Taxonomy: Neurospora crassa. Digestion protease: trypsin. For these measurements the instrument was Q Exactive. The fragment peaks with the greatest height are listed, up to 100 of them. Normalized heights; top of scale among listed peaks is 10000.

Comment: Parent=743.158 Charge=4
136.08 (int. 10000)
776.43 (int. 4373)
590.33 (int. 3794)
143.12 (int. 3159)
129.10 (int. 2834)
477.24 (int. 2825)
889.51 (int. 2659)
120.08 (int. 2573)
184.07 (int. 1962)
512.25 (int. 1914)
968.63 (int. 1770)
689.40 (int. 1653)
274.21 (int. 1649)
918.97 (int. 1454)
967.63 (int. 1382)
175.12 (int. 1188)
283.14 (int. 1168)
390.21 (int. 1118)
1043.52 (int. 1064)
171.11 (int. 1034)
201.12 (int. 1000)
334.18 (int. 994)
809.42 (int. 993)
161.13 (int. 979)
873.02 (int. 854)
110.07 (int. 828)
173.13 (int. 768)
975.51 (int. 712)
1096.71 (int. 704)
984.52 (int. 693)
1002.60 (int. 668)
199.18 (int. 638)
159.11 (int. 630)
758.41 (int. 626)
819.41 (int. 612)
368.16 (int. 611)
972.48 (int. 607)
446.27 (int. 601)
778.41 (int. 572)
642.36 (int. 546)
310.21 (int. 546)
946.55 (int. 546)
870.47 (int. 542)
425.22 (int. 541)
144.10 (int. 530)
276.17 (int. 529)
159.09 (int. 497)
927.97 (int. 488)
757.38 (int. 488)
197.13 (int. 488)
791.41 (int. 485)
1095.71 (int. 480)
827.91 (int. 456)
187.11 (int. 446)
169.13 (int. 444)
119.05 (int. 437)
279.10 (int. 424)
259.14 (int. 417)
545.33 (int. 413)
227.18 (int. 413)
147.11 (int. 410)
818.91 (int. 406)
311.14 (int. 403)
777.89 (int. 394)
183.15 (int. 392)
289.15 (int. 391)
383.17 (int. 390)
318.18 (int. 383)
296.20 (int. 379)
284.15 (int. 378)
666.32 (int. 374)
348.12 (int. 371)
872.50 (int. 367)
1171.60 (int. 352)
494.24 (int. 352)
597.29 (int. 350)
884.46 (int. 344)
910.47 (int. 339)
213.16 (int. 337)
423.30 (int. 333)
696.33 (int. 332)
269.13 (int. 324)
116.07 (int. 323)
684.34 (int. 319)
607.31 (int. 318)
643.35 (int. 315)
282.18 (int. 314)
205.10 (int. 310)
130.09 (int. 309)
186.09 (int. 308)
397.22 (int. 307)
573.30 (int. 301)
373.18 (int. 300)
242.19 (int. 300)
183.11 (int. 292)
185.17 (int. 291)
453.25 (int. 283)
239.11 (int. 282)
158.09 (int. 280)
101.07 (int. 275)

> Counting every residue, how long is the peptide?
Its length is 28 residues.

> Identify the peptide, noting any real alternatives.
SVTHSPSLYAKPGNNTLSLILSVLSNTR (prob. 0.99)

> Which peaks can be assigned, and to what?
imm Y: 136.08
y7: 776.43
y5: 590.33
y4: 477.24
y8: 889.51
b5: 512.25
y6: 689.40
b18-H2O++: 918.97
y1: 175.12
y3: 390.21
b10: 1043.52
int(VT): 201.12
b8: 809.42
imm H: 110.07
int(VT-CO): 173.13
b19-H2O++: 975.51
b19++: 984.52
y9: 1002.60
int(LI-CO): 199.18
a2: 159.11
b16-NH3++: 819.41
b9: 972.48
b4: 425.22
y2: 276.17
b18++: 927.97
b8-H2O: 791.41
b16++: 827.91
b2: 187.11
y2-NH3: 259.14
int(LI): 227.18
b16-H2O++: 818.91
int(PGNN): 383.17
b11: 1171.60
b5-H2O: 494.24
b17++: 884.46
int(VL): 213.16
b7: 696.33
int(PGN): 269.13
a4: 397.22
y5-NH3: 573.30
y3-NH3: 373.18
int(VT-H2O): 183.11
int(VL-CO): 185.17
int(TH): 239.11
y1-NH3: 158.09

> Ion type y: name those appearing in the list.
y1, y2, y3, y4, y5, y6, y7, y8 and y9.

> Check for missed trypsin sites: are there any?
The peptide contains none.

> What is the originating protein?
Pentatricopeptide repeat protein (NCU07871, Q7SBT8), residues 421 to 448.

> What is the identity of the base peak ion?
The ion imm Y accounts for m/z 136.08: the immonium ion of tyrosine.